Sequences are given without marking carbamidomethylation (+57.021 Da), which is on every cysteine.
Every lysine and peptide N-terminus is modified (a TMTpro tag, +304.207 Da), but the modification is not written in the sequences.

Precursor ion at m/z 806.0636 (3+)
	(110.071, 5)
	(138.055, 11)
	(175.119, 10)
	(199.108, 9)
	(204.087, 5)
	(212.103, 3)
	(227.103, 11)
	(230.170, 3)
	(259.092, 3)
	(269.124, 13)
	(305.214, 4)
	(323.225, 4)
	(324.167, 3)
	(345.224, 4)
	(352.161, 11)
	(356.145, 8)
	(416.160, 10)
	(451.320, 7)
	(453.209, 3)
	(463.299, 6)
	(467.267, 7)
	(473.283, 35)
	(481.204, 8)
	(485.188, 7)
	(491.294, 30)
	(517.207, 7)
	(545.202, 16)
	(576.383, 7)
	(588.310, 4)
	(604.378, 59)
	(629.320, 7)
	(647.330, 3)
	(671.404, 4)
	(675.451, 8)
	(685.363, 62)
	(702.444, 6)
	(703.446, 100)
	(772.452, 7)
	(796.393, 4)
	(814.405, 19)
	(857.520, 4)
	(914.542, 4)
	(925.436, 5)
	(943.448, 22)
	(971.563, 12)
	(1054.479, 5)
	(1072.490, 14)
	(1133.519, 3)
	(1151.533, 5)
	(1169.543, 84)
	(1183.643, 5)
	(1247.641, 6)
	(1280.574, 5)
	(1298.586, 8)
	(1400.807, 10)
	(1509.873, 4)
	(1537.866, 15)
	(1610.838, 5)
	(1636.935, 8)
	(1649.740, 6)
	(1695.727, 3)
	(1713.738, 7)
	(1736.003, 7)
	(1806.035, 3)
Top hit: WIVPGGGM[Oxidation]EPEEEPDGAAVR
How sure: almost certain, 99%
Molecular formula: C99[13C]7H163N25[15N]2O35S
Theoretical neutral mass: 2415.1701 Da
Precursor error: -0.5 ppm
Share of listed intensity explained: 80%
Cleavages seen: 16 of 19
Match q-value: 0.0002
Protein: Diphosphoinositol polyphosphate phosphohydrolase 3-alpha (Nudt11, D3ZYH3)
Position in protein: 45-64
Species: Rattus norvegicus
Order not fixed by the main ion series: P4-G5, G16-A17, A18-V19
Peak identities:
	(110.071, 5) (unknown)
	(138.055, 11) (unknown)
	(175.119, 10) (y1)
	(199.108, 9) (EP-CO internal)
	(204.087, 5) (unknown)
	(212.103, 3) (PGG internal)
	(227.103, 11) (EP internal)
	(230.170, 3) (unknown)
	(259.092, 3) (EE internal)
	(269.124, 13) (PGGG internal)
	(305.214, 4) (intact tag)
	(323.225, 4) (unknown)
	(324.167, 3) (unknown)
	(345.224, 4) (y3)
	(352.161, 11) (unknown)
	(356.145, 8) (EPE internal)
	(416.160, 10) (PGGGM[Oxidation] internal)
	(451.320, 7) (unknown)
	(453.209, 3) (unknown)
	(463.299, 6) (a1)
	(467.267, 7) (unknown)
	(473.283, 35) (y5)
	(481.204, 8) (unknown)
	(485.188, 7) (EPEE internal)
	(491.294, 30) (b1)
	(517.207, 7) (unknown)
	(545.202, 16) (PGGGM[Oxidation]E internal)
	(576.383, 7) (a2)
	(588.310, 4) (y6)
	(604.378, 59) (b2)
	(629.320, 7) (unknown)
	(647.330, 3) (unknown)
	(671.404, 4) (unknown)
	(675.451, 8) (a3)
	(685.363, 62) (y7)
	(702.444, 6) (unknown)
	(703.446, 100) (b3)
	(772.452, 7) (unknown)
	(796.393, 4) (y8-H2O)
	(814.405, 19) (y8)
	(857.520, 4) (b5)
	(914.542, 4) (b6)
	(925.436, 5) (y9-H2O)
	(943.448, 22) (y9)
	(971.563, 12) (b7)
	(1054.479, 5) (y10-H2O)
	(1072.490, 14) (y10)
	(1133.519, 3) (unknown)
	(1151.533, 5) (y11-H2O)
	(1169.543, 84) (y11)
	(1183.643, 5) (b9-CH4SO)
	(1247.641, 6) (b9)
	(1280.574, 5) (y12-H2O)
	(1298.586, 8) (y12)
	(1400.807, 10) (unknown)
	(1509.873, 4) (unknown)
	(1537.866, 15) (unknown)
	(1610.838, 5) (unknown)
	(1636.935, 8) (unknown)
	(1649.740, 6) (y17-CH4SO)
	(1695.727, 3) (y17-H2O)
	(1713.738, 7) (y17)
	(1736.003, 7) (unknown)
	(1806.035, 3) (unknown)

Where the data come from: Sample source (organism): Rattus norvegicus. Sample conditions: material: hippocampus; time: young adult (8 weeks old at start); tmt mix: ethanol gavage and water gavage rats; fraction: 21. The protease used was trypsin. MS instrument: Q Exactive HF.